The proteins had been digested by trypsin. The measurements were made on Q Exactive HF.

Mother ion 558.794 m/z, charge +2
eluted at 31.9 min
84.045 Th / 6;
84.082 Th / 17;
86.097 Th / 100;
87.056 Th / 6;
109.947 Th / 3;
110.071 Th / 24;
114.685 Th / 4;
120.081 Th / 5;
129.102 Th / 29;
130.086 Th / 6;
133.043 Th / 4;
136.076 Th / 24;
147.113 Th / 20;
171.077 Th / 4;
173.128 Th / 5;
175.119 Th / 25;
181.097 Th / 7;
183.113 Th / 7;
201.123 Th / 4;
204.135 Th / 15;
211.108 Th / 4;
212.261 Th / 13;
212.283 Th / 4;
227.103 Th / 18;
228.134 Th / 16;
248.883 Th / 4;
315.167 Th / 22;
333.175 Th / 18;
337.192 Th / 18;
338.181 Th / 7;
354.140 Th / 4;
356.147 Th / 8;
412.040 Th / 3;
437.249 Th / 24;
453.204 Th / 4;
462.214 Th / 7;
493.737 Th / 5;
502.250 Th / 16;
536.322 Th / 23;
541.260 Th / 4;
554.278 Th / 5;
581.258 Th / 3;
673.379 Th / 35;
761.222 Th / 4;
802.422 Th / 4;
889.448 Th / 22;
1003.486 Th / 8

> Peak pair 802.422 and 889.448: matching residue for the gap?
Gap of 87.026 observed, consistent with residue mass 87.032 for serine (S).

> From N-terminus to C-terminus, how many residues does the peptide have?
9 residues long.

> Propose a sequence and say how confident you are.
{"LNSEHVVYR": 0.99}

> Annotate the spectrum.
[(86.097, "immonium L/I"), (673.379, "y5"), (175.119, "y1"), (110.071, "immonium H"), (136.076, "immonium Y"), (437.249, "y3"), (536.322, "y4"), (315.167, "b3"), (889.448, "y7"), (337.192, "y5 2+"), (228.134, "b2"), (502.250, "y8 2+"), (1003.486, "y8"), (338.181, "y2"), (84.045, "immonium E-H2O"), (87.056, "immonium N"), (493.737, "y8-NH3 2+"), (211.108, "b2-NH3"), (453.204, "internal SEHV"), (354.140, "internal SEH"), (802.422, "y6"), (581.258, "b5")]

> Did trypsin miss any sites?
None present.

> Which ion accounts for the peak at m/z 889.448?
The peak at m/z 889.448 is y7: the last 7 residues (SEHVVYR), charge 1+.

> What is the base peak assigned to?
It is immonium L/I at m/z 86.097: the immonium ion of leucine or isoleucine.

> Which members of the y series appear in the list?
y1, y2, y3, y4, y5, y6, y7 and y8.